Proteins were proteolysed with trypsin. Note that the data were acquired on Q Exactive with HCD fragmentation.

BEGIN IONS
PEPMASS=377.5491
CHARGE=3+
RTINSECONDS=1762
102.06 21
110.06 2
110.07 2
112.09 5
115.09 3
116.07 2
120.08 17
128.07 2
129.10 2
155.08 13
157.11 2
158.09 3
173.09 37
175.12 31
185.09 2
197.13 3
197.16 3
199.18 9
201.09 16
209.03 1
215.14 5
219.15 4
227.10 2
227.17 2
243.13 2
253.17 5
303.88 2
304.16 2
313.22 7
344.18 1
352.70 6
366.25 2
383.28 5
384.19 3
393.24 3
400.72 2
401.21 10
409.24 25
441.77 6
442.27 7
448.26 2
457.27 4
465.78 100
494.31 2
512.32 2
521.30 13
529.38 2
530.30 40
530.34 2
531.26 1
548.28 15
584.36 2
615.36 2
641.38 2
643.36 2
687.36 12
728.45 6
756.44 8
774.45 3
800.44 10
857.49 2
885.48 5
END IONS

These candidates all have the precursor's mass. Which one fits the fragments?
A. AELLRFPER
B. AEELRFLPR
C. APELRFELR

A
Matched fragment ions of the b and y series: 9 for A, 4 for B and 2 for C.

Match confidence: 0.99
Assigned peaks:
ion	m/z
Imm-E	102.06
Imm-R-NH3	112.09
Imm-F	120.08
y1-H2O	157.11
y1-NH3	158.09
a2	173.09
y1	175.12
int(LL-CO)	199.18
b2	201.09
int(EL-CO)	215.14
int(PE)	227.10
int(LL)	227.17
int(EL)	243.13
y2	304.16
y5-NH3^2+	344.18
y5^2+	352.70
int(LLR)	383.28
y3-NH3	384.19
y6-NH3^2+	400.72
y3	401.21
y6^2+	409.24
y7-NH3^2+	457.27
y7^2+	465.78
int(ELLR)	512.32
y8-H2O^2+	521.30
y8^2+	530.30
int(LLRF)	530.34
y4-NH3	531.26
y4	548.28
y5-NH3	687.36
y6-NH3	800.44